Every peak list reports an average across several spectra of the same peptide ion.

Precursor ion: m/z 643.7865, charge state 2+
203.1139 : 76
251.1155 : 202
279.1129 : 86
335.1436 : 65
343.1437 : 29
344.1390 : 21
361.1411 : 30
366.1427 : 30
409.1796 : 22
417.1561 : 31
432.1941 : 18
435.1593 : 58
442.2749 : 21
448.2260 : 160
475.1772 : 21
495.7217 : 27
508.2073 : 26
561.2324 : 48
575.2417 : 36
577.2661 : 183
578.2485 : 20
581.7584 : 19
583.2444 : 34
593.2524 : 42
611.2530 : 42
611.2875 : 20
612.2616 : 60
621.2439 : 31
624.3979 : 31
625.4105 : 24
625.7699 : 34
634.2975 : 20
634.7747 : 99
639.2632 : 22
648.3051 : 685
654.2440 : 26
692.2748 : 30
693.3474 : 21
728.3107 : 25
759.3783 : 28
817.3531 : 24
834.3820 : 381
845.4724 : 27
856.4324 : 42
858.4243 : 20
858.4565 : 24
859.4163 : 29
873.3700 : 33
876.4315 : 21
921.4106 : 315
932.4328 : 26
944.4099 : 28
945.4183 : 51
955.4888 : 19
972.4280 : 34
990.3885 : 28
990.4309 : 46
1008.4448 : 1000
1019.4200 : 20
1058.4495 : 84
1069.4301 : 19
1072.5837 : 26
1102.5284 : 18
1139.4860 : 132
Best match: FMSSWAELC[+57.0215]R
Match confidence: almost certain
PTMs: carbamidomethylation on C9
Molecular formula: C56H83N15O16S2
Theoretical neutral mass: 1285.5584 Da
Identified fragments: y_2 = 335.1436; y_3 = 448.2260; y_4 = 577.2661; y_5 = 648.3051; y_6 = 834.3820; y_7 = 921.4106; y_8 = 1008.4448; y_9 = 1139.4860; b_2 = 279.1129; b_3 = 366.1427; y_6-NH3 = 817.3531; y_6-NH3(2+) = 409.1796; y_8-H2O = 990.4309; y_8-H2O(2+) = 495.7217; y_9-H2O(2+) = 561.2324; b_4-H2O = 435.1593; b_5-H2O = 621.2439; b_6-H2O = 692.2748; a_2 = 251.1155; p-H2O(2+) = 634.7747; internal SSW = 361.1411

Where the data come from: The biological source of the sample is Zea mays. Fragmentation technique: CID.